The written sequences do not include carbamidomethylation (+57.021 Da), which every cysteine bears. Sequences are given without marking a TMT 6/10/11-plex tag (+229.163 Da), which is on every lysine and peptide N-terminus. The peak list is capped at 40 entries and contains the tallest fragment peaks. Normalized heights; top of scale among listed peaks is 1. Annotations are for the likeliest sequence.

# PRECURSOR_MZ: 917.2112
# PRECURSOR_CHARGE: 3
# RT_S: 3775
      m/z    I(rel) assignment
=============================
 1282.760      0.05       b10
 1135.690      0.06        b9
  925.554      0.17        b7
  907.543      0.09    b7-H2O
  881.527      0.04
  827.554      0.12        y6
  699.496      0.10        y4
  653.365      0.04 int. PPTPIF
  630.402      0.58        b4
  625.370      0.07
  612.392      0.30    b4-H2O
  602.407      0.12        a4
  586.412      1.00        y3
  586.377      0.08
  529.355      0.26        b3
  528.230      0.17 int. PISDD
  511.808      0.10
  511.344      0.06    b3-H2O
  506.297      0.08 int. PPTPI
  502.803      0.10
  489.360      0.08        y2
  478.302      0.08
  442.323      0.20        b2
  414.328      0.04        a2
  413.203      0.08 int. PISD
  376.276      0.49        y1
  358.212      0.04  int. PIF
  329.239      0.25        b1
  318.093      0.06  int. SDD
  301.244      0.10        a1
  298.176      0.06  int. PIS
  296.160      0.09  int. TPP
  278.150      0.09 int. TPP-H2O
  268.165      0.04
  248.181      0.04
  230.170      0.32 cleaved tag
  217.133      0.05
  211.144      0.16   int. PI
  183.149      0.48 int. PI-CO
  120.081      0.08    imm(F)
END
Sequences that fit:
1) VISTPPTPIFPISDDIGAIPIK (confidence 0.99)
Theoretical neutral mass: 2748.6083 Da | Error: +1.3 ppm | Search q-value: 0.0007 | Source protein: Receptor-type tyrosine-protein phosphatase zeta (Ptprz1, Q62656) | Protein's organism: Rattus norvegicus | Measured neutral mass: 2748.612 Da

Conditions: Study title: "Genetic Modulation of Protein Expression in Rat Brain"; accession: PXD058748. The sample was sourced from Rattus norvegicus. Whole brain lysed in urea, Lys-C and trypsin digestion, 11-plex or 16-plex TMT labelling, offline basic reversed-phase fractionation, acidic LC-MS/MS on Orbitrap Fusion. The sample: material: whole brain. Proteins were subjected to digestion with trypsin. Precursors were fragmented using HCD; instrument: Orbitrap Fusion.